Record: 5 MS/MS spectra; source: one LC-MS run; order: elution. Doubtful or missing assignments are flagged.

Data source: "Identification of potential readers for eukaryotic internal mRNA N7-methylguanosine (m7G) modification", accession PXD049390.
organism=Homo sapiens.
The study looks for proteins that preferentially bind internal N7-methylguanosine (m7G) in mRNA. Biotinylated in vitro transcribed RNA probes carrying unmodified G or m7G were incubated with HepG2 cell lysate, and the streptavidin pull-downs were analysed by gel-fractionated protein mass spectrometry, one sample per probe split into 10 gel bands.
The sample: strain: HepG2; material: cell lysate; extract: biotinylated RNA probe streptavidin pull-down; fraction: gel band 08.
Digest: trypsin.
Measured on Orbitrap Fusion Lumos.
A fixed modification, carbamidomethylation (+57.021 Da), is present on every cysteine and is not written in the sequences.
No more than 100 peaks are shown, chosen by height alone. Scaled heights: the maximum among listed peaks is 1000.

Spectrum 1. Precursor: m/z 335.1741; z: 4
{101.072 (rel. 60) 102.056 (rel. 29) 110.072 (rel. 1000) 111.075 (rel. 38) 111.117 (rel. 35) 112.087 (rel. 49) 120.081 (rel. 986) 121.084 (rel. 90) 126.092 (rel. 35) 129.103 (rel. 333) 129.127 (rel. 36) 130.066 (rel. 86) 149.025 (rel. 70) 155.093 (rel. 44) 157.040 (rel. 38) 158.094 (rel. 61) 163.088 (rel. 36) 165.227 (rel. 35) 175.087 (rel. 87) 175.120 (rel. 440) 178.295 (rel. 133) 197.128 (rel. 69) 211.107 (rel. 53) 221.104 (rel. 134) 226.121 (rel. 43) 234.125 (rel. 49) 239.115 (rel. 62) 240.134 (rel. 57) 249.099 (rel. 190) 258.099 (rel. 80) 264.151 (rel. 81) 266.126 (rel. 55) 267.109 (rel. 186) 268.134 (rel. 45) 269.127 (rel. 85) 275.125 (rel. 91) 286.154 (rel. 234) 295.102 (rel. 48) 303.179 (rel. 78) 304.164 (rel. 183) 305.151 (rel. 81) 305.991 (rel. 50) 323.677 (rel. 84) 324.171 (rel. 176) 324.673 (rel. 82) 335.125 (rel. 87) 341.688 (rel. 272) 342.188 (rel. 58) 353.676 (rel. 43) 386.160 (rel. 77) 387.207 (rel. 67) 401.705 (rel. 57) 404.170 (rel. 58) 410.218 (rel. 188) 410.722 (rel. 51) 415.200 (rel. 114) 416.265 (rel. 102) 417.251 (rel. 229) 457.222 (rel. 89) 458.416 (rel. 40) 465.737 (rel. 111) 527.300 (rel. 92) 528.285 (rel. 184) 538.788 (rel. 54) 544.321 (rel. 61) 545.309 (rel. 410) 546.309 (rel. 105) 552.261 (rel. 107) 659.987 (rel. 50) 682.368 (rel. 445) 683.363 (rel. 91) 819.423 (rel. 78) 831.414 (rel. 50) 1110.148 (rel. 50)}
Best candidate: NFKEHHQLQ(+0.98)R (confidence 70%); NFKEHHQ(+0.98)LQR (confidence 25%)
The fragments leave the site open.
Peak labels (top candidate): 101.072 immonium Q | 102.056 immonium E | 110.072 immonium H | 111.075 immonium H iso1 | 112.087 immonium R-NH3 | 120.081 immonium F | 121.084 immonium F iso1 | 158.094 y1-NH3+ | 175.120 y1+ | 234.125 a2+ | 239.115 EH-CO internal | 249.099 EH-H2O internal | 266.126 HQ internal | 267.109 EH internal | 275.125 HH internal | 286.154 y2-H2O+ | 304.164 y2+ | 341.688 y5++ | 342.188 y5++ iso1 | 386.160 EHH-H2O internal | 401.705 y6-NH3++ | 404.170 EHH internal | 410.218 y6++ | 410.722 y6++ iso1 | 417.251 y3+ | 465.737 y7-H2O++ | 527.300 y4-H2O+ | 528.285 y4-NH3+ | 538.788 y8++ | 545.309 y4+ | 546.309 y4+ iso1 | 682.368 y5+ | 819.423 y6+

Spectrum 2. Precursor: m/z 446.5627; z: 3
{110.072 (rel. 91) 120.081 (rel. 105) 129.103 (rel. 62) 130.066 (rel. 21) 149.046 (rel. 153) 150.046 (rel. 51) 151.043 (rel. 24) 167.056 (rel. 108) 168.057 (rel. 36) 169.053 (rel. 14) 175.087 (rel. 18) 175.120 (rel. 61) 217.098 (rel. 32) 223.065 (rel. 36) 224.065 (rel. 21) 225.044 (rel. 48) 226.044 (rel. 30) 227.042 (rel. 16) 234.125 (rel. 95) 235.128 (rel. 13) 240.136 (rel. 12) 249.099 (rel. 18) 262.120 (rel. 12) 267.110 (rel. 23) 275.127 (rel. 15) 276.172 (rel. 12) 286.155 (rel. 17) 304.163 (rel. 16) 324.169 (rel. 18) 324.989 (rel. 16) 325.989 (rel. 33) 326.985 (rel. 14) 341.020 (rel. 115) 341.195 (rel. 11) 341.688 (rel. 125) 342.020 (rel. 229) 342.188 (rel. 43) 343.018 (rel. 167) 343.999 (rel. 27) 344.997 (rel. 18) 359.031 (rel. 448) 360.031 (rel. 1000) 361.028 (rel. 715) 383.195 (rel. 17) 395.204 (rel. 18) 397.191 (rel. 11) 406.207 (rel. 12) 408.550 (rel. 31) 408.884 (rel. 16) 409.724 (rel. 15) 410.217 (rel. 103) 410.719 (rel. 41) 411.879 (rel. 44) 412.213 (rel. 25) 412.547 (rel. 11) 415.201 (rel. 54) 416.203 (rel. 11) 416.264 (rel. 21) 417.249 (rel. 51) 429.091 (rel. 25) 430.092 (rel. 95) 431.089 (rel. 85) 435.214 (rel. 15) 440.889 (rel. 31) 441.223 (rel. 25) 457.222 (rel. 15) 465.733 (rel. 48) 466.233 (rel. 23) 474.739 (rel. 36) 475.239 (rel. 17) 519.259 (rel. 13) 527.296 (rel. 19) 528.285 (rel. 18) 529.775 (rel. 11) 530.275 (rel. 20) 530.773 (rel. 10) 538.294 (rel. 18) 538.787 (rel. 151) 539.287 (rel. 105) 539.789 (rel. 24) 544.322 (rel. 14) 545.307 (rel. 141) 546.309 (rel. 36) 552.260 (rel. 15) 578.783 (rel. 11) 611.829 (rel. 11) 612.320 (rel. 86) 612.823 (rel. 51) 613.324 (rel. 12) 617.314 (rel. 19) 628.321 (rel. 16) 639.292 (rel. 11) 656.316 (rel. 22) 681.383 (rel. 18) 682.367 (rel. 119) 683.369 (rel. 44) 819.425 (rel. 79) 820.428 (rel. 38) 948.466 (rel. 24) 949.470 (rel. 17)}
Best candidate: NFKEHHQLQ(+0.98)R (confidence 95%)
Peak labels: 110.072 immonium H | 120.081 immonium F | 175.120 y1+ | 234.125 a2+ | 235.128 a2+ iso1 | 262.120 b2+ | 286.155 y2-H2O+ | 304.163 y2+ | 341.688 y5++ | 342.188 y5++ iso1 | 395.204 KEH internal | 397.191 b6++ | 408.550 y9+++ | 408.884 y9+++ iso1 | 410.217 y6++ | 410.719 y6++ iso1 | 417.249 y3+ | 440.889 precursor-NH3+++ | 441.223 precursor-NH3+++ iso1 | 465.733 y7-H2O++ | 466.233 y7-H2O++ iso1 | 474.739 y7++ | 475.239 y7++ iso1 | 519.259 b4+ | 527.296 y4-H2O+ | 528.285 y4-NH3+ | 530.275 y8-NH3++ | 530.773 y8-NH3++ iso1 | 538.787 y8++ | 539.287 y8++ iso1 | 539.789 y8++ iso2 | 545.307 y4+ | 546.309 y4+ iso1 | 612.320 y9++ | 612.823 y9++ iso1 | 613.324 y9++ iso2 | 628.321 a5+ | 639.292 b5-NH3+ | 656.316 b5+ | 682.367 y5+ | 683.369 y5+ iso1 | 819.425 y6+ | 820.428 y6+ iso1 | 948.466 y7+ | 949.470 y7+ iso1

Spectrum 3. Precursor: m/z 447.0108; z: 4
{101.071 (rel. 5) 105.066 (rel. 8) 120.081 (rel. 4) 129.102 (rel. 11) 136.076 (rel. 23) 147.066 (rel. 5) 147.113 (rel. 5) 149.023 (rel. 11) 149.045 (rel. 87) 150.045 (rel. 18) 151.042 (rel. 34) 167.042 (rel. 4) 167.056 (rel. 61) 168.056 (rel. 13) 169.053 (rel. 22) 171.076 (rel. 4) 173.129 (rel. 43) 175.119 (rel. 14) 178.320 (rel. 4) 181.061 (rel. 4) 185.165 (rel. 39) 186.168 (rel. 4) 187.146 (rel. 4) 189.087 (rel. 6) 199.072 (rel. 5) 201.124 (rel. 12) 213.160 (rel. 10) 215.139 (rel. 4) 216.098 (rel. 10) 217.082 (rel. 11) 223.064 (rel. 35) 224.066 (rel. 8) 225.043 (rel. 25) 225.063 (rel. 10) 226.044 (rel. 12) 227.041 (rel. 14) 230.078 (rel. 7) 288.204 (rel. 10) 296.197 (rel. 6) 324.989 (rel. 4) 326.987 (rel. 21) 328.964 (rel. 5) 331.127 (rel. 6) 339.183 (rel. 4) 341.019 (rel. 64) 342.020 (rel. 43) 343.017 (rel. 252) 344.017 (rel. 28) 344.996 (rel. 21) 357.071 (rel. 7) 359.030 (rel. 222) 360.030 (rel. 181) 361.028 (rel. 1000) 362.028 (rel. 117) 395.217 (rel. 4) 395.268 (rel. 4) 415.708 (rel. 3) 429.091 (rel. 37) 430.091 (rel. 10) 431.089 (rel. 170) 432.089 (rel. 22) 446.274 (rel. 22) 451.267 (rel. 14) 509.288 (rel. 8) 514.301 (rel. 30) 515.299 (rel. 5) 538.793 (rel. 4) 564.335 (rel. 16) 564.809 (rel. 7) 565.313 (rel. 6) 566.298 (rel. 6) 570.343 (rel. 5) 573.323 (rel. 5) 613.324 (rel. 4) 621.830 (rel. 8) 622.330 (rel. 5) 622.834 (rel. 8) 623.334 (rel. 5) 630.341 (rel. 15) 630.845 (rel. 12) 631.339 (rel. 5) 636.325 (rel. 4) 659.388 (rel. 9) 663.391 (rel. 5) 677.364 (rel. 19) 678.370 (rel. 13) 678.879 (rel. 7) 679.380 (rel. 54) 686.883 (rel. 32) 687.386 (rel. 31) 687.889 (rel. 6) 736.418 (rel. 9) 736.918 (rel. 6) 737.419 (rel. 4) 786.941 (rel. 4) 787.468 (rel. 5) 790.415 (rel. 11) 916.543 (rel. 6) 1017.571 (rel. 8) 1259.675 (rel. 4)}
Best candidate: VLTVINQTQKEN(+0.98)LRK (confidence 20%); VLTVIN(+0.98)QTQKENLRK (confidence 15%); VLTVINQ(+0.98)TQKENLRK (confidence 10%); VLTVINQTQ(+0.98)KENLRK (confidence 10%)
The fragments leave the site open.
Peak labels (top candidate): 101.071 immonium Q | 129.102 y1-H2O+ | 147.113 y1+ | 185.165 a2+ | 186.168 a2+ iso1 | 213.160 b2+ | 296.197 b3-H2O+ | 395.268 b4-H2O+ | 509.288 y8++ | 514.301 y4-NH3+ | 564.809 y9-NH3++ | 565.313 y9-NH3++ iso1 | 573.323 y9++ | 621.830 y10-NH3++ | 622.330 y10-NH3++ iso1 | 630.341 y10++ | 630.845 y10++ iso1 | 686.883 y11++ | 687.386 y11++ iso1 | 687.889 y11++ iso2 | 736.418 y12++ | 736.918 y12++ iso1 | 737.419 y12++ iso2 | 786.941 y13++ | 1017.571 y8+ | 1259.675 y10+

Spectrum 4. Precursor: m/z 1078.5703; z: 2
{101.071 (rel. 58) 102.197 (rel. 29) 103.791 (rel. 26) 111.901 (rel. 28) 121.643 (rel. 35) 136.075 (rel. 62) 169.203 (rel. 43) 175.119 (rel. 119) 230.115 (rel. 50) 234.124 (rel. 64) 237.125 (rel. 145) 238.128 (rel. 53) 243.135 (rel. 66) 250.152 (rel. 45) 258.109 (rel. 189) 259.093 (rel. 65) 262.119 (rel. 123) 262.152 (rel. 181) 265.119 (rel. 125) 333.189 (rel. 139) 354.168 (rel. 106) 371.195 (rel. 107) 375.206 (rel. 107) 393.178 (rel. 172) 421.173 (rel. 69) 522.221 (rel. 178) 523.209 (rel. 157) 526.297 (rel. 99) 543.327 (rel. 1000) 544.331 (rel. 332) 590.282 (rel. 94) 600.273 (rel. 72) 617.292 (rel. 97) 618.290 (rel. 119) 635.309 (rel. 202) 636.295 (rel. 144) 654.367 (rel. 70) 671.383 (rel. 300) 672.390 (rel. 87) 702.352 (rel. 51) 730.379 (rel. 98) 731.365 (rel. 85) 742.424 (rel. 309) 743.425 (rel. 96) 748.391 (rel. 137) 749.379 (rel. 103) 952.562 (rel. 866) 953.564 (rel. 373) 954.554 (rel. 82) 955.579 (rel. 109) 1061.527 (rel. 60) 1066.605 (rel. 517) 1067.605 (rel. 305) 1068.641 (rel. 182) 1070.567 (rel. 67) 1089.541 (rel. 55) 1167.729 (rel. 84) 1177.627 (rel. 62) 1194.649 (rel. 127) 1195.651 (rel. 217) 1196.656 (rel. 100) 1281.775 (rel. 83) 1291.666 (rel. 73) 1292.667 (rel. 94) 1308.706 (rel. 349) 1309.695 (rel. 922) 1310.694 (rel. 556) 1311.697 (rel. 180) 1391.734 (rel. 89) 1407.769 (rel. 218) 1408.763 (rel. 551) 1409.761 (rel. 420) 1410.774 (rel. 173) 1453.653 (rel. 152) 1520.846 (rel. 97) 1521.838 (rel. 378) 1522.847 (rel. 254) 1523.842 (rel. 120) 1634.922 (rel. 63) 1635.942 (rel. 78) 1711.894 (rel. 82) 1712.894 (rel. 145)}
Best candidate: TYQELLVNQ(+0.98)NPIAQPLASR (confidence 75%); TYQELLVN(+0.98)QNPIAQPLASR (confidence 20%)
The fragments leave the site open.
Peak labels (top candidate): 101.071 immonium Q | 136.075 immonium Y | 175.119 y1+ | 230.115 QE-CO internal | 237.125 a2+ | 238.128 a2+ iso1 | 243.135 EL internal | 258.109 QE internal | 262.152 y2+ | 265.119 b2+ | 333.189 y3+ | 371.195 QEL internal | 393.178 b3+ | 421.173 YQE internal | 522.221 b4+ | 526.297 y5-NH3+ | 543.327 y5+ | 544.331 y5+ iso1 | 617.292 b5-H2O+ | 635.309 b5+ | 654.367 y6-NH3+ | 671.383 y6+ | 672.390 y6+ iso1 | 730.379 b6-H2O+ | 731.365 b6-NH3+ | 742.424 y7+ | 743.425 y7+ iso1 | 748.391 b6+ | 952.562 y9+ | 953.564 y9+ iso1 | 1066.605 y10+ | 1067.605 y10+ iso1 | 1177.627 y11-H2O+ | 1195.651 y11+ | 1196.656 y11+ iso1 | 1292.667 y12-NH3+ | 1309.695 y12+ | 1310.694 y12+ iso1 | 1311.697 y12+ iso2 | 1391.734 y13-NH3+ | 1408.763 y13+ | 1409.761 y13+ iso1 | 1410.774 y13+ iso2 | 1521.838 y14+ | 1522.847 y14+ iso1 | 1523.842 y14+ iso2 | 1634.922 y15+

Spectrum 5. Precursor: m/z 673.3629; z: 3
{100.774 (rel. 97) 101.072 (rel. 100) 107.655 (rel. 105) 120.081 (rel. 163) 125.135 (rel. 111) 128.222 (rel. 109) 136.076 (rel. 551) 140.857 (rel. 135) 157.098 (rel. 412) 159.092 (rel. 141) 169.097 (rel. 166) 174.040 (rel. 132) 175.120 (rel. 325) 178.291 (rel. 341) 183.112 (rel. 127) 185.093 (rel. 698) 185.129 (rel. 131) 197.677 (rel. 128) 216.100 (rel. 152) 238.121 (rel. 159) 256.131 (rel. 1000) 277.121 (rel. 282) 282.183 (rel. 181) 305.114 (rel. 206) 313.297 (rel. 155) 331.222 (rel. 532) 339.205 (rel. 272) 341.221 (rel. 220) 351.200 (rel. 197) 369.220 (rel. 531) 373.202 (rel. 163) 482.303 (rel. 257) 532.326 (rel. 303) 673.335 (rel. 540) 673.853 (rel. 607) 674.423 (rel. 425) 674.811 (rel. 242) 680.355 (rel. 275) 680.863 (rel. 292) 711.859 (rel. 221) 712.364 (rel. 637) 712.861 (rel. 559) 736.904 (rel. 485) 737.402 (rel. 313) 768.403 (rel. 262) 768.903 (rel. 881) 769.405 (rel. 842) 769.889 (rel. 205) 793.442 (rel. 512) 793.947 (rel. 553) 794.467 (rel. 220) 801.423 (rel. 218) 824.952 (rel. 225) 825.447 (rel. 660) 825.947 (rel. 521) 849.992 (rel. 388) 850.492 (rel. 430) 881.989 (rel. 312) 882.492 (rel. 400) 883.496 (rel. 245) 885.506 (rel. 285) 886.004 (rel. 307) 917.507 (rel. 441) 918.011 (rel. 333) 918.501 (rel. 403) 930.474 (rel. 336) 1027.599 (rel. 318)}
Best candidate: SPALLLSQLLPYM(+15.99)EN(+0.98)RR (confidence 85%); SPALLLSQ(+0.98)LLPYM(+15.99)ENRR (confidence 5%)
The fragments leave the site open.
Peak labels (top candidate): 101.072 immonium Q | 136.076 immonium Y | 157.098 a2+ | 169.097 PA internal | 175.120 y1+ | 185.093 b2+ | 185.129 AL internal | 216.100 SQ internal | 238.121 b3-H2O+ | 256.131 b3+ | 282.183 PAL internal | 331.222 y2+ | 341.221 a4+ | 351.200 b4-H2O+ | 369.220 b4+ | 482.303 b5+ | 712.364 y11++ | 712.861 y11++ iso1 | 736.904 y12-CH4SO++ | 737.402 y12-CH4SO++ iso1 | 768.903 y12++ | 769.405 y12++ iso1 | 793.442 b8-NH3+ | 825.447 y13++ | 825.947 y13++ iso1 | 849.992 y14-CH4SO++ | 850.492 y14-CH4SO++ iso1 | 881.989 y14++ | 882.492 y14++ iso1 | 885.506 y15-CH4SO++ | 886.004 y15-CH4SO++ iso1 | 917.507 y15++ | 918.011 y15++ iso1